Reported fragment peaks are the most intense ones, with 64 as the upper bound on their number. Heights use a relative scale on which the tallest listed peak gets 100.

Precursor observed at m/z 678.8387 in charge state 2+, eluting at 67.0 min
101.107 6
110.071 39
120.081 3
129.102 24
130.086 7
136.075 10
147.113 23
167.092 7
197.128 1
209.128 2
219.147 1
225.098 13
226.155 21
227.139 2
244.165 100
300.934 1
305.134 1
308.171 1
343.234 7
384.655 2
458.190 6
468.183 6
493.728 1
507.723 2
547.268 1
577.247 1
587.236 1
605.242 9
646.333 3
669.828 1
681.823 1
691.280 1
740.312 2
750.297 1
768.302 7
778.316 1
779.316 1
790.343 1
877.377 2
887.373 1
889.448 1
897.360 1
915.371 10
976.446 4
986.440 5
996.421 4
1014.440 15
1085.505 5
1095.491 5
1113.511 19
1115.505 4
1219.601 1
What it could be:
* HSQDHYFVVPK: secure, 99%
Formula: C63H89N17O17 | Matched intensity: 90% | Backbone bonds with an ion: 9 of 10 | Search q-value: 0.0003 | From protein: Glutamyl-tRNA(Gln) amidotransferase subunit C (gatC, O25626) | Location: 80-90 | Species: Helicobacter pylori
Fragment ions: imm. K (101.11); imm. H (110.07); imm. F (120.08); y1-H2O (129.10); y1-NH3 (130.09); imm. Y (136.08); y1 (147.11); int(VP) (197.13); b2 (225.10); y2-H2O (226.16); y2-NH3 (227.14); y2 (244.17); y3 (343.23); b6²⁺ (384.66); b7²⁺ (458.19); b4 (468.18); b8²⁺ (507.72); int(HYFV) (547.27); a5 (577.25); b5-H2O (587.24); b5 (605.24); parent-H2O²⁺ (669.83); a6 (740.31); b6-H2O (750.30); b6 (768.30); a7 (887.37); b7-H2O (897.36); b7 (915.37); a8 (986.44); b8-H2O (996.42); b8 (1014.44); b9-H2O (1095.49); b9 (1113.51); y10 (1219.60)

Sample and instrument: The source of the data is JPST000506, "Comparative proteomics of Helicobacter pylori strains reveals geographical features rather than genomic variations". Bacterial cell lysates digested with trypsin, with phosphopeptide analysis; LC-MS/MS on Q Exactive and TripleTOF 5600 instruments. Recorded for this sample: organism: Helicobacter pylori. The proteins were cleaved with trypsin.